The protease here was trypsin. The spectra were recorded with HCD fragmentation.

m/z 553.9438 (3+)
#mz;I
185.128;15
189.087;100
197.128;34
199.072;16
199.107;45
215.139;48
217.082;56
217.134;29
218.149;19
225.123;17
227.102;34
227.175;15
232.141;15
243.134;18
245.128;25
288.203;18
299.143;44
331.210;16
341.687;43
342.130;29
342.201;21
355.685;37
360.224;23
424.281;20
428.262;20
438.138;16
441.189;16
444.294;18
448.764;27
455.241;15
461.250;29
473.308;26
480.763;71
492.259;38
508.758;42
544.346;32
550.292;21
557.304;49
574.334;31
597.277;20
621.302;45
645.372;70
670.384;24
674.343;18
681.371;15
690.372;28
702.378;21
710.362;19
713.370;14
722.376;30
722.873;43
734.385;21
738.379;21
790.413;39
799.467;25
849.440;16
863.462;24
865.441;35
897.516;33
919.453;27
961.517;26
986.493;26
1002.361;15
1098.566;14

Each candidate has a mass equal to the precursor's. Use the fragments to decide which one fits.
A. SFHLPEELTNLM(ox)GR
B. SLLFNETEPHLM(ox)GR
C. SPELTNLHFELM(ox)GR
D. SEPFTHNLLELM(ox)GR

D - SEPFTHNLLELM(ox)GR.

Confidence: 99%
Peak identities: a2 at 189.087, b2-H2O at 199.072, b2 at 217.082, y2 at 232.141, y4-CH4SO at 428.262, y4 at 492.259, y5-CH4SO at 557.304, PFTHN internal at 597.277, y5 at 621.302, y6-CH4SO at 670.384, y12-CH4SO++ at 690.372, PFTHNL internal at 710.362, y12-H2O++ at 713.370, y12++ at 722.376, y12++ isotope at 722.873, y6 at 734.385, y8-CH4SO at 897.516, y8 at 961.517, y9 at 1098.566
Probable second peptide in the scan: KGQFLAPEDMALAAAK (3+), giving y2 at 218.149, y4 at 360.224, b4 at 461.250, y5 at 473.308, y6 at 544.346, b5 at 574.334, b6 at 645.372, y8 at 790.413, y9 at 919.453, b9 at 986.493